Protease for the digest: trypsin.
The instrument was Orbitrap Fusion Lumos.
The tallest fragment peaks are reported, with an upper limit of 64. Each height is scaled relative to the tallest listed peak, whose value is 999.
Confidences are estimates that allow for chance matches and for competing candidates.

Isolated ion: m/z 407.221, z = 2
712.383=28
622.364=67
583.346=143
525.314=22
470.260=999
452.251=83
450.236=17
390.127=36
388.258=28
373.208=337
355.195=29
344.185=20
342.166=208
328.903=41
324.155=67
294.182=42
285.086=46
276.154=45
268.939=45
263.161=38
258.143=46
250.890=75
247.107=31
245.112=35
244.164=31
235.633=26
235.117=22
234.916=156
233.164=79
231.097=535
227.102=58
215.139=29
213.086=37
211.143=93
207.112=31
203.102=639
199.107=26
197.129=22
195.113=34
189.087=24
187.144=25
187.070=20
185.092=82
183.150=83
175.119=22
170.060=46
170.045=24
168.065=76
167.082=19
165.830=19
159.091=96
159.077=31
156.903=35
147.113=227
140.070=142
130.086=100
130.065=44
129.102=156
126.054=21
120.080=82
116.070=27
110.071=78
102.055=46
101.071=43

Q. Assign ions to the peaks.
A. y(1)+ +K 147.11, y(2)+ +E 276.15, y(3)+ +P 373.21, y(4)+ +P 470.26, y(4)++ 235.63, y(5)+ +L 583.35, y(6)+ +E 712.38, b(2)+ +TE 231.10, b(3)+ +L 344.19, y(1)-H2O+ 129.10, y(1)-NH3+ 130.09, y(2)-H2O+ 258.14, y(3)-H2O+ 355.20, y(4)-H2O+ 452.25, b(2)-H2O+ 213.09, a(2)+ 203.10, int. LP-CO 183.15, int. PP 195.11, int. PE-CO 199.11, int. LP 211.14, int. PE 227.10, int. PPE 324.16, immonium E 102.06

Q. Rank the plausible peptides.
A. TELPPEK (99%)